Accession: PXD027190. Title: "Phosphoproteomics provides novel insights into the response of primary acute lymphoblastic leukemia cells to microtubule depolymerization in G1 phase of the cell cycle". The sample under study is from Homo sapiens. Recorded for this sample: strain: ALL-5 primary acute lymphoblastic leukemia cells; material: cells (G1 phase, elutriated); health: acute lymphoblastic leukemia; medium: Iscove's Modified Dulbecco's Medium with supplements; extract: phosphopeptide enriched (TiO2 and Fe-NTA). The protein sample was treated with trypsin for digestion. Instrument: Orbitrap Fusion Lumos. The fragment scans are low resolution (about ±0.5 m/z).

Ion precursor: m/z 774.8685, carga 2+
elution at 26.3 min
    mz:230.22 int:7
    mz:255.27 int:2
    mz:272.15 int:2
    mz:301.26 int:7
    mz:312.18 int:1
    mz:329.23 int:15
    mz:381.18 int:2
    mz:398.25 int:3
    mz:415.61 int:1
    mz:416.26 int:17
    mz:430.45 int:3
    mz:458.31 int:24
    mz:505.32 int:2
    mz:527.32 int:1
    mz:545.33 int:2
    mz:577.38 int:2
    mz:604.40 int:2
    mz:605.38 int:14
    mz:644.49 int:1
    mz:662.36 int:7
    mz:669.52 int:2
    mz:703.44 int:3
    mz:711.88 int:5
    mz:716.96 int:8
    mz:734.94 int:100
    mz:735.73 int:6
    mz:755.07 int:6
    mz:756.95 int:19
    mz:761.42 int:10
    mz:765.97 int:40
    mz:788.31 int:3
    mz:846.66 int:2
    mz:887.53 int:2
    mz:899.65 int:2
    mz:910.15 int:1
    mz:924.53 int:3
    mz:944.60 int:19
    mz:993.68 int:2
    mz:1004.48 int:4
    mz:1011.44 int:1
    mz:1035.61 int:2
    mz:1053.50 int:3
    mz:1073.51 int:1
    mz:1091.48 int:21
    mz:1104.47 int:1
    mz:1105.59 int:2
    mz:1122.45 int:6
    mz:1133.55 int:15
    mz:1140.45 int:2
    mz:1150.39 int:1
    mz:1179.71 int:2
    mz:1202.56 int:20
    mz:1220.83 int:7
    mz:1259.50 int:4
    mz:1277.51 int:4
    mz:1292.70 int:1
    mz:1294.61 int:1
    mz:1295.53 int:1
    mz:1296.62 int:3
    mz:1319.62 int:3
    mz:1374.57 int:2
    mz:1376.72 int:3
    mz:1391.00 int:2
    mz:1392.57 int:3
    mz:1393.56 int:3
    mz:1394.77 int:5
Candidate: [TMT6plex]-VEFGVY[Phospho]ESGPR
Confidence in the match: 0.65
Alternative assignments: [TMT6plex]-VEFGVYES[Phospho]GPR (0.35)
Same sequence; the site is what is uncertain.
Taxon: Homo sapiens
Neutral mass: 1547.722 Da
Labelled peaks (best match): 765.97 [p-H2O++] | 458.31 [b2] | 1091.48 [y9] | 1202.56 [b8-H2O or y10-H2O] | 944.60 [y8] | 416.26 [y4] | 1133.55 [b7] | 329.23 [y3 or b1] | 605.38 [b3] | 761.42 [b5] | 662.36 [b4] | 301.26 [a1] | 1277.51 [b9] | 1259.50 [b9-H2O] | 1004.48 [b6] | 788.31 [y6] | 430.45 [a2] | 398.25 [y4-H2O] | 577.38 [a3] | 887.53 [y7] | 272.15 [y2]